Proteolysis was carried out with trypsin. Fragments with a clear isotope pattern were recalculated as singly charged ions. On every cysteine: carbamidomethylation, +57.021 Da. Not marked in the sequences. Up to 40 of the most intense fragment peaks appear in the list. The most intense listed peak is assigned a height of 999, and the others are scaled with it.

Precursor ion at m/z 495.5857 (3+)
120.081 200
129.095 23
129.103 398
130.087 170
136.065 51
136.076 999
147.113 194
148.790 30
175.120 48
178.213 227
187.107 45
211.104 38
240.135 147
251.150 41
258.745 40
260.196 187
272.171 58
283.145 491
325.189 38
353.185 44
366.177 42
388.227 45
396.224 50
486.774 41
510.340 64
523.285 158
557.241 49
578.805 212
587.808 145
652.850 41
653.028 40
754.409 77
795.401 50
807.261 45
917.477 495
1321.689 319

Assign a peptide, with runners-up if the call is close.
YFEKYEDHLIK
How sure: almost certain, 99%

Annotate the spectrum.
y(1) 147.113; y(2) 260.196; y(4) 510.340; y(6) 754.409; y(7) 917.477; y(8)^2 523.285; y(9)^2 587.808; y(10) 1321.689; b(5)^2 366.177; y(1)-18 129.103; y(1)-17 130.087; y(9)-18^2 578.805; a(2) 283.145; internal-HL 251.150; F immonium 120.081; Y immonium 136.076

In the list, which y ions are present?
y1, y2, y4, y6, y7, y8, y9 and y10.

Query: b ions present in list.
b5.